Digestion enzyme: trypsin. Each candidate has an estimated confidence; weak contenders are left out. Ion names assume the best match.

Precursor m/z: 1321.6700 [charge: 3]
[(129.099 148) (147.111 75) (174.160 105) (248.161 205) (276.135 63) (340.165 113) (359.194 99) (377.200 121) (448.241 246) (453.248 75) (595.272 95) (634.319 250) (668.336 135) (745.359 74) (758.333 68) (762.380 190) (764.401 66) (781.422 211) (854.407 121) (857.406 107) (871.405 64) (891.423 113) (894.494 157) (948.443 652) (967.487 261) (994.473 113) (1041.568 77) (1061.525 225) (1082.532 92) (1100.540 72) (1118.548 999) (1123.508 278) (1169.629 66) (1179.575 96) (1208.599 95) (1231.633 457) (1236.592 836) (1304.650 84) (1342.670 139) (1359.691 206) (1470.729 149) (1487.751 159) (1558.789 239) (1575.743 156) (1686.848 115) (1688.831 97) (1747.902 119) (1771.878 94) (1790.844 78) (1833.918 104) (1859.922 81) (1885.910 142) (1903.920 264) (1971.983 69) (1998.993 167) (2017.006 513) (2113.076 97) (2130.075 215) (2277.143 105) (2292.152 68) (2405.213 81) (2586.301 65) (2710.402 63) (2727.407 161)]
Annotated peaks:
ion	m/z
y_1	147.11
y_2	248.16
y_3	377.20
y_4	448.24
y_5	634.32
y_6	762.38
y_7	891.42
y_8	948.44
y_9	1061.53
y_10	1118.55
y_11	1231.63
y_12	1359.69
y_13	1487.75
y_14	1558.79
y_15	1686.85
y_16	1833.92
y_25	2727.41
b_6	595.27
b_7	758.33
b_8	857.41
b_9	994.47
b_10	1123.51
b_11	1236.59
b_15	1575.74
b_16	1688.83
b_18	1903.92
b_19	2017.01
b_20	2130.08
b_21	2277.14
b_22	2405.21
y_3-18	359.19
y_6-17	745.36
y_10-18	1100.54
y_12-17	1342.67
y_13-17	1470.73
y_25-17	2710.40
b_17-18	1771.88
b_18-18	1885.91
b_19-18	1998.99
b_20-17	2113.08
b_24-18	2586.30
a_11	1208.60
internal FQ	276.14
internal PGGQL	453.25
Suggested sequence: GPDPEVYVHEIPGGQLTNLLFQAQQLGLGEQWAETK, firm, 99%
Mods: none | Calculated mass: 3961.9850 Da | Order not shown by the fragments: G1-V6, P12-Q15, T17-N18